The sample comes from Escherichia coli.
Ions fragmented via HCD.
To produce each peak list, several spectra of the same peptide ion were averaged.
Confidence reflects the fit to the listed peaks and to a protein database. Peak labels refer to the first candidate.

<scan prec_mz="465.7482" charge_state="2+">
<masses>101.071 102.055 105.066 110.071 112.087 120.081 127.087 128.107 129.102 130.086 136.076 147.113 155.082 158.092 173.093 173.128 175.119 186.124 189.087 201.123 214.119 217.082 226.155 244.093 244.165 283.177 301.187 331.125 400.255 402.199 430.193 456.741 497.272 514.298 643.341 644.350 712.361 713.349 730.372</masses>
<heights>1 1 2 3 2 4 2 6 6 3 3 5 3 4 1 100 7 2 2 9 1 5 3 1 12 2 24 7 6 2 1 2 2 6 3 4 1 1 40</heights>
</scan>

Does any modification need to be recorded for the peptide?
None to report.

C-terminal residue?
Lysine (K).

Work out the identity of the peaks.
102.055 Imm-E, 127.087 GP-CO internal, 129.102 y1-H2O, 130.086 y1-NH3, 147.113 y1, 155.082 GP internal, 173.128 a2, 186.124 NV-CO internal, 189.087 SE-CO internal, 201.123 b2, 214.119 NV internal, 217.082 SE internal, 226.155 y2-H2O, 244.093 EN internal, 244.165 y2, 283.177 y3-H2O, 301.187 y3, 331.125 SEN internal, 400.255 y4, 430.193 SENV internal, 456.741 precursor-H2O^2+, 497.272 y5-NH3, 514.298 y5, 643.341 y6, 712.361 y7-H2O, 713.349 y7-NH3, 730.372 y7

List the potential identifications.
SISENVGPK
Confidence in the match: 0.99

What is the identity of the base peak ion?
The ion a2 gives the peak at m/z 173.128; it corresponds to the first 2 residues (SI), charge 1+, minus CO.

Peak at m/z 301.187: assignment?
The peak at m/z 301.187 belongs to y3, i.e. the last 3 residues (GPK), charge 1+.

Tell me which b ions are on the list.
b2.